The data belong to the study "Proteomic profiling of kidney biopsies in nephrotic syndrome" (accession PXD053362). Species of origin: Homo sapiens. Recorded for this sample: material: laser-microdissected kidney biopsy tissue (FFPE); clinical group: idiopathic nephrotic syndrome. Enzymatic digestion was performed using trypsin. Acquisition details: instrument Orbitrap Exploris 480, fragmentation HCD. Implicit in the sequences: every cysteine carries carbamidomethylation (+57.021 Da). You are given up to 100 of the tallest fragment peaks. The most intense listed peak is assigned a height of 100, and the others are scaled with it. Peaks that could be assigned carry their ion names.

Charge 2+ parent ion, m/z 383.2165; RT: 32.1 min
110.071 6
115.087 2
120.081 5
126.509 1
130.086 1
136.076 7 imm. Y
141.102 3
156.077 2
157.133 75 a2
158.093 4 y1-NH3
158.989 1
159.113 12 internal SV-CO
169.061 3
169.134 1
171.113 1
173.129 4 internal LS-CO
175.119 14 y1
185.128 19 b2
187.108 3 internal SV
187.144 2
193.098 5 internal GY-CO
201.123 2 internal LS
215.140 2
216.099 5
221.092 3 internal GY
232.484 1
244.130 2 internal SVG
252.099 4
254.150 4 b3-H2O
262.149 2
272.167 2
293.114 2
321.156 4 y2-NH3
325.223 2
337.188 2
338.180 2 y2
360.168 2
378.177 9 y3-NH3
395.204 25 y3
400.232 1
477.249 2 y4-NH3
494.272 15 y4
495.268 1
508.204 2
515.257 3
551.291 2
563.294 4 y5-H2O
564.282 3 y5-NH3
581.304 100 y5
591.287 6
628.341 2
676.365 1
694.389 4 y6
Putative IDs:
- ALSVGYR: 99%
Modified residues: none | Precursor mass error: +0.5 ppm | Intensity explained: 82% | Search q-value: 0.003 | Protein: Aldo-keto reductase family 1 member A1 (AKR1A1, P14550) | Protein positions: 36-42 | Observed mass: 764.418 Da | Peptide ends: one end was not made by the enzyme | Order taken from the database: none